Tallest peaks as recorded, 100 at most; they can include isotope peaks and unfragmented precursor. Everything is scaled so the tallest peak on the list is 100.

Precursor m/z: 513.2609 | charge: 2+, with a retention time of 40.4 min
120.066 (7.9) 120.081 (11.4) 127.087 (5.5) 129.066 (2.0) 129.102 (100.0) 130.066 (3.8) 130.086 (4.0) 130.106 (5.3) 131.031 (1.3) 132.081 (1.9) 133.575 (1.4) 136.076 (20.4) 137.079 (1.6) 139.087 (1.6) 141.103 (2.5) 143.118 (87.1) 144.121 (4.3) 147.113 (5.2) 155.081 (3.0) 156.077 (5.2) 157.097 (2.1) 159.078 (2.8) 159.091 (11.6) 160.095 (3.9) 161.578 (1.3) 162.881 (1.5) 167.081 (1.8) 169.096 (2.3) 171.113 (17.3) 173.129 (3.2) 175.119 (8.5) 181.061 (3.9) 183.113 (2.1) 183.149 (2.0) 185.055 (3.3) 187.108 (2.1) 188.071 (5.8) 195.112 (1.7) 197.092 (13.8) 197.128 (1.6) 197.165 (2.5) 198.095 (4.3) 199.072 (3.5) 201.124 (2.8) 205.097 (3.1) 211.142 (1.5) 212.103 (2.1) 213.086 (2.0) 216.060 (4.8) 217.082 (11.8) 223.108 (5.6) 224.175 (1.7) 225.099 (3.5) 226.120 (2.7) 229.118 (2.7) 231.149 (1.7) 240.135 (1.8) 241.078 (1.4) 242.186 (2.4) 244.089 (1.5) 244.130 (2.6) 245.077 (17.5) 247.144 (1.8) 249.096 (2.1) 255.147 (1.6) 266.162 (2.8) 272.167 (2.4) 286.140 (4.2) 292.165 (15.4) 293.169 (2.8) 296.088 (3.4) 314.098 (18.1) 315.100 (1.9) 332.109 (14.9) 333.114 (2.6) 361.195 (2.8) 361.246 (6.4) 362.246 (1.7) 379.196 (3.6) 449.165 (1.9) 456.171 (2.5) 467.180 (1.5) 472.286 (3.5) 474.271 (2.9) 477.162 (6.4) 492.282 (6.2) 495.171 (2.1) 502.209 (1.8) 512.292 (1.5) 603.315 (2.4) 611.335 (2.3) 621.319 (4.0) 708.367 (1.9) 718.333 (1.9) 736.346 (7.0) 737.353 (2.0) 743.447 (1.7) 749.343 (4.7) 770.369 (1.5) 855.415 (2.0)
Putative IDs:
1) GIDESYKIT: tentative, 40%
Observed mass: 1024.507 Da
Labelled peaks: y1 = 120.066, y3 = 361.246, y5 = 611.335, y7 = 855.415, b2 = 171.113, b3 = 286.140, b5 = 502.209, a2 = 143.118, internal DES-H2O = 314.098, internal DES = 332.109, internal SYK = 379.196, internal SYKI = 492.282, internal DESY = 495.171, Y immonium = 136.076, Y immonium 13C = 137.079, a2 13C = 144.121, internal DES-H2O 13C = 315.100, internal DES 13C = 333.114, y3 13C = 362.246

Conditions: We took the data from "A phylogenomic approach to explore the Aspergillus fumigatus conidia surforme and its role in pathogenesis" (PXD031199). Proteins were subjected to digestion with trypsin. The instrument was Q Exactive HF.